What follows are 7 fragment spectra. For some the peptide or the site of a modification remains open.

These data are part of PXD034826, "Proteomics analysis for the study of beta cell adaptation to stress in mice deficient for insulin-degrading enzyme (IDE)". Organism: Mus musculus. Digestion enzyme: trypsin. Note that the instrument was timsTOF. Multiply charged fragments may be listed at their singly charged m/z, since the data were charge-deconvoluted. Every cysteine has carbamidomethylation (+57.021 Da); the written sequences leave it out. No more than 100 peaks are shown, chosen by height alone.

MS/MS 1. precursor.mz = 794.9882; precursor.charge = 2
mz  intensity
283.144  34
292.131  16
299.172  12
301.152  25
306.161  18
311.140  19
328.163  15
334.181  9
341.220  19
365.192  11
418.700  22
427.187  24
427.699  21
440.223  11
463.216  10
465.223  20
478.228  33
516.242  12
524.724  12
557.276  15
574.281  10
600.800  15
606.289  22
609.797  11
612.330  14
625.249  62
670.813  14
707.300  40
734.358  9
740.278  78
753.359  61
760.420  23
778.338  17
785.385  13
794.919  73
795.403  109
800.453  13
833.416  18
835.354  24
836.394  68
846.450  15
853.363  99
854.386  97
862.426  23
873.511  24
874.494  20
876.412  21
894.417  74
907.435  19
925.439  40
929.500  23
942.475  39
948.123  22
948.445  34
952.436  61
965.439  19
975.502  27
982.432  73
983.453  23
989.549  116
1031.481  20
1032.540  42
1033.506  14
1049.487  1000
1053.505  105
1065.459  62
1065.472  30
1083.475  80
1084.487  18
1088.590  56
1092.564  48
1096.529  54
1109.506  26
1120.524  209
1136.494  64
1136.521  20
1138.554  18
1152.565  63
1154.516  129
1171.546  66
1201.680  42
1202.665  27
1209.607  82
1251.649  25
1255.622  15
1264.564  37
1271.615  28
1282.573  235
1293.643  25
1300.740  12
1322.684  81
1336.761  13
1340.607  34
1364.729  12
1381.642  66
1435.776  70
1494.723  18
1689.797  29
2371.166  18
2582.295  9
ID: YQQLGASLKVLLKK (fairly confident)
Calculated mass: 1587.9712 Da | Species: Mus musculus | Neutral mass: 1587.962 Da | Order not shown by the fragments: Y1-Q2, Q3-K9, L12-K14
Fragment annotation:
| m/z | ion |
|---|---|
| 292.131 | b2 +YQ |
| 989.549 | b9 |
| 1088.590 | b10 +V |
| 1201.680 | b11 +L |
| 516.242 | b4-NH3 |

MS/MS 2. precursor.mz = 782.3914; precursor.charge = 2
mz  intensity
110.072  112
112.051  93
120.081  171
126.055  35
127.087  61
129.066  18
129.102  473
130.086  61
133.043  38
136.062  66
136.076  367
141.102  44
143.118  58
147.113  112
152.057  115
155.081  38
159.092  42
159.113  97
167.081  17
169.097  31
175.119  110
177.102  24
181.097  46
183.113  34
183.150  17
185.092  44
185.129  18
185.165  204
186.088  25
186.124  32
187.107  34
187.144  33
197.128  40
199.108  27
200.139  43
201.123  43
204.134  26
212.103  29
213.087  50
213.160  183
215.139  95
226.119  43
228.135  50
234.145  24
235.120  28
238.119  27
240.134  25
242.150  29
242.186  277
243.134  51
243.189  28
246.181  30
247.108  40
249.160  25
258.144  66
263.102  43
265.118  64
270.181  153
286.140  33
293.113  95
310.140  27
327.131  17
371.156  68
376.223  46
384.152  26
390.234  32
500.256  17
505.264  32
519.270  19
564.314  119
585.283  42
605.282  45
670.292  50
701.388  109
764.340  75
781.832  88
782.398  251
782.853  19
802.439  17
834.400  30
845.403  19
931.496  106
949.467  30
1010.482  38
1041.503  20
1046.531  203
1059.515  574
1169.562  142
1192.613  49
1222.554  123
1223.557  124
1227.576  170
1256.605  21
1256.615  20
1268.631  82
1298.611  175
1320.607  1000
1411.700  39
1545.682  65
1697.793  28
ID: LVYEPCTPVDGVSK (confident)
Calculated mass: 1562.7650 Da | Species: Mus musculus | Neutral mass: 1562.768 Da | Order not shown by the fragments: L1-V2, P5-C6, P8-V9, G11-V12
Fragment annotation:
| m/z | ion |
|---|---|
| 147.113 | y1 +K |
| 234.145 | y2 +S |
| 390.234 | y4 +GV |
| 701.388 | y7 +PVD |
| 802.439 | y8 +T |
| 213.160 | b2 +LV |
| 376.223 | b3 +Y |
| 505.264 | b4 +E |
| 1059.515 | b9 |
| 129.102 | y1-H2O |
| 130.086 | y1-NH3 |
| 1041.503 | b9-H2O |
| 185.165 | a2 |
| 133.043 | imm. C(cam) |
| 136.076 | imm. Y |

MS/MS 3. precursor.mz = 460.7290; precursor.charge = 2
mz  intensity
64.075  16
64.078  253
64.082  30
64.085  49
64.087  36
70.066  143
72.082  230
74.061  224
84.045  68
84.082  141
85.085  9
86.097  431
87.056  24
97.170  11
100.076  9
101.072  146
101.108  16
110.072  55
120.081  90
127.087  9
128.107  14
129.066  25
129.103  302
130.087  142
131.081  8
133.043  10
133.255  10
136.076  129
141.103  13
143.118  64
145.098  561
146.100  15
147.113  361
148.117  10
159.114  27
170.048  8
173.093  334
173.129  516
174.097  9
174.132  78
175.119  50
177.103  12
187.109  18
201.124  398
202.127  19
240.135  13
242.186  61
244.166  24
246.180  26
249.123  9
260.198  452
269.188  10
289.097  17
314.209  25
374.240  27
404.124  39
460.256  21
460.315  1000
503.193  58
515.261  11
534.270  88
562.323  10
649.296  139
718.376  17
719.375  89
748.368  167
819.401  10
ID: TAVDCGAVK (confident)
Calculated mass: 919.4433 Da | Species: Mus musculus | Neutral mass: 919.443 Da | Order not shown by the fragments: G6-A7
Fragment annotation:
| m/z | ion |
|---|---|
| 147.113 | y1 +K |
| 246.180 | y2 +V |
| 374.240 | y4 +GA |
| 534.270 | y5 +C |
| 649.296 | y6 +D |
| 748.368 | y7 +V |
| 819.401 | y8 +A |
| 173.093 | b2 +TA |
| 129.103 | y1-H2O |
| 130.087 | y1-NH3 |
| 74.061 | a1 |
| 145.098 | a2 |
| 244.166 | a3 |
| 289.097 | internal-CGA |
| 404.124 | internal-DCGA |
| 72.082 | imm. V |
| 84.082 | imm. K-NH3 |
| 101.108 | imm. K |
| 133.043 | imm. C(cam) |
| 85.085 | imm. K-NH3 isotope |
| 146.100 | a2 isotope |
| 148.117 | y1 isotope |
| 174.097 | b2 isotope |

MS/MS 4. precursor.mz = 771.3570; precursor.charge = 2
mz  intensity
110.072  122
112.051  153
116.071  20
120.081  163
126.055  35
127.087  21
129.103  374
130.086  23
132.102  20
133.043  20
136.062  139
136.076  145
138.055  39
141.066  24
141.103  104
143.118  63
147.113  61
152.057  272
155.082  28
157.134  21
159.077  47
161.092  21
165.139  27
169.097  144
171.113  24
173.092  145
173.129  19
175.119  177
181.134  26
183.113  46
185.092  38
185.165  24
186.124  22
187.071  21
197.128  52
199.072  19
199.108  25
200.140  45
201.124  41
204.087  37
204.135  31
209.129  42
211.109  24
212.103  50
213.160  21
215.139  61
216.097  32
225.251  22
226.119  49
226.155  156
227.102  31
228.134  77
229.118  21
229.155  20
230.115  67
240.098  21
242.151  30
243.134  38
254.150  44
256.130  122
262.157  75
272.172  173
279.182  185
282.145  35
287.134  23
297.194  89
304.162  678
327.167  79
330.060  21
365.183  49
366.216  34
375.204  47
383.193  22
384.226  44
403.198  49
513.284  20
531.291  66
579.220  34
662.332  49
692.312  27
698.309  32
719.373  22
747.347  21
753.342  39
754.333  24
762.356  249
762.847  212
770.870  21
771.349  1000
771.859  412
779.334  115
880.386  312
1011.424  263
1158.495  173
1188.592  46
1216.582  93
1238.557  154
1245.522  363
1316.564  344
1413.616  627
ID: KPASFMTSICDER (confident)
Calculated mass: 1540.7014 Da | Species: Mus musculus | Neutral mass: 1540.699 Da | Order not shown by the fragments: S8-I9, C10-D11
Fragment annotation:
| m/z | ion |
|---|---|
| 175.119 | y1 +R |
| 304.162 | y2 +E |
| 579.220 | y4 +CD |
| 779.334 | y6 +SI |
| 880.386 | y7 +T |
| 1011.424 | y8 +M |
| 1158.495 | y9 +F |
| 1245.522 | y10 +S |
| 1316.564 | y11 +A |
| 1413.616 | y12 +P |
| 226.155 | b2 +KP |
| 297.194 | b3 +A |
| 384.226 | b4 +S |
| 531.291 | b5 +F |
| 662.332 | b6 +M |
| 1238.557 | b11 |
| 287.134 | y2-NH3 |
| 698.309 | y12-H2O++ |
| 209.129 | b2-NH3 |
| 279.182 | b3-H2O |
| 366.216 | b4-H2O |
| 513.284 | b5-H2O |
| 762.356 | prec-H2O++ |
| 762.847 | prec-NH3++ |
| 141.066 | internal-AS-H2O |
| 141.103 | internal-PA-CO |
| 159.077 | internal-AS |
| 169.097 | internal-PA |
| 173.129 | internal-SI-CO |
| 183.113 | internal-SI-H2O |
| 201.124 | internal-SI |
| 256.130 | internal-PAS |
| 403.198 | internal-PASF |
| 120.081 | imm. F |
| 133.043 | imm. C(cam) |

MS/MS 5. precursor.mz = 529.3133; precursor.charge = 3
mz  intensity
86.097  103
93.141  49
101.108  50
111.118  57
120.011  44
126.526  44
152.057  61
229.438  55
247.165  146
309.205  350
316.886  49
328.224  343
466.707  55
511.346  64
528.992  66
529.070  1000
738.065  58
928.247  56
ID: ITLMSLILPENITK (tentative)
Neutral mass: 1584.918 Da
Fragment annotation:
| m/z | ion |
|---|---|
| 328.224 | b3 +ITL |
| 86.097 | imm. L/I |
| 101.108 | imm. K |

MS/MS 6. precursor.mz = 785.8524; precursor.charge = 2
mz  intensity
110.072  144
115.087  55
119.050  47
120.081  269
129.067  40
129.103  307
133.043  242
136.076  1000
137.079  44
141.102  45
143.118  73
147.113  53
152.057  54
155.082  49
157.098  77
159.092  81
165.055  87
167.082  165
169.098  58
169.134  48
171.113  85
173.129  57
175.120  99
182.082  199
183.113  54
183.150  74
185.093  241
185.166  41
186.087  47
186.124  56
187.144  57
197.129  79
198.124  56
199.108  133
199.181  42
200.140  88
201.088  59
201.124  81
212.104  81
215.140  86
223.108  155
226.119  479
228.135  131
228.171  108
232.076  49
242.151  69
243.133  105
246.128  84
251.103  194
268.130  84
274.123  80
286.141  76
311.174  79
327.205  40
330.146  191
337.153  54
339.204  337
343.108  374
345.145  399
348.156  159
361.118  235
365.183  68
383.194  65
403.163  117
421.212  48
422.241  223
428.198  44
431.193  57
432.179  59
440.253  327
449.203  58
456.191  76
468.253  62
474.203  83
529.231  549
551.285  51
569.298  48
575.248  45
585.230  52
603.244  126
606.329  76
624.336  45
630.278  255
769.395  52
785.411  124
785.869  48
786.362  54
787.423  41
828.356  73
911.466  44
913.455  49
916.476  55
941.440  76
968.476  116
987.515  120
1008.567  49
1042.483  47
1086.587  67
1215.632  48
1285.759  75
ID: ESWEAAQEAWAHR (fairly confident)
Calculated mass: 1569.6961 Da | Species: Mus musculus | Neutral mass: 1569.690 Da | Order not shown by the fragments: E1-W3, E4-A5, A6-A9, W10-H12
Fragment annotation:
| m/z | ion |
|---|---|
| 175.120 | y1 +R |
| 569.298 | y4 +WAH |
| 968.476 | y8 |
| 403.163 | b3 +ESW |
| 603.244 | b5 +EA |
| 551.285 | y4-H2O |
| 585.230 | b5-H2O |
| 575.248 | a5 |
| 110.072 | imm. H |
| 159.092 | imm. W |

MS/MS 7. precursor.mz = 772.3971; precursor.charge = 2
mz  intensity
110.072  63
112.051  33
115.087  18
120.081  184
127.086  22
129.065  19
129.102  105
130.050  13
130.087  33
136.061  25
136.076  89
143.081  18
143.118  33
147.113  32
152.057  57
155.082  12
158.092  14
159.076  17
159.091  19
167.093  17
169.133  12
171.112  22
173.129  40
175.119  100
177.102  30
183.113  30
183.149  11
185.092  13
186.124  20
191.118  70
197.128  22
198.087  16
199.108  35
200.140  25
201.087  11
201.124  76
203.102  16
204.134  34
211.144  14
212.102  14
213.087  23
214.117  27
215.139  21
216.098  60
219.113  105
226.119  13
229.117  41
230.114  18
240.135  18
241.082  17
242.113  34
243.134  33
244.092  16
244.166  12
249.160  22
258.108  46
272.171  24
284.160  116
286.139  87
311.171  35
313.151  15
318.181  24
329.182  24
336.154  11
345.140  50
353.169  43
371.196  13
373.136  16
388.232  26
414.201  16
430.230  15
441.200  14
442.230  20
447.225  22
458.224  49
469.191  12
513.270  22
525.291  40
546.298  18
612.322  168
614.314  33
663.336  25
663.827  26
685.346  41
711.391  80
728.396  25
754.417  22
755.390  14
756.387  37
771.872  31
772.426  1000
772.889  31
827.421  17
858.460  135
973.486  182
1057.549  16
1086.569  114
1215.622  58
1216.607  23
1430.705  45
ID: LSQELDFVSHNVR (confident)
Calculated mass: 1542.7791 Da | Species: Mus musculus | Neutral mass: 1542.780 Da | Order not shown by the fragments: N11-V12
Fragment annotation:
| m/z | ion |
|---|---|
| 175.119 | y1 +R |
| 388.232 | y3 +NV |
| 525.291 | y4 +H |
| 612.322 | y5 +S |
| 711.391 | y6 +V |
| 858.460 | y7 +F |
| 973.486 | y8 +D |
| 1086.569 | y9 +L |
| 1215.622 | y10 +E |
| 1430.705 | y12 +SQ |
| 201.124 | b2 +LS |
| 329.182 | b3 +Q |
| 458.224 | b4 +E |
| 685.346 | b12++ |
| 158.092 | y1-NH3 |
| 663.336 | y11-H2O++ |
| 663.827 | y11-NH3++ |
| 183.113 | b2-H2O |
| 311.171 | b3-H2O |
| 441.200 | b4-NH3 |
| 173.129 | a2 |
| 430.230 | a4 |
| 186.124 | internal-NV-CO |
| 198.087 | internal-SQ-H2O |
| 214.117 | internal-NV |
| 215.139 | internal-EL-CO |
| 216.098 | internal-SQ |
| 229.117 | internal-LD |
| 230.114 | internal-QE-CO |
| 243.134 | internal-EL |
| 258.108 | internal-QE |
| 345.140 | internal-SQE |
| 371.196 | internal-QEL |
| 110.072 | imm. H |
| 120.081 | imm. F |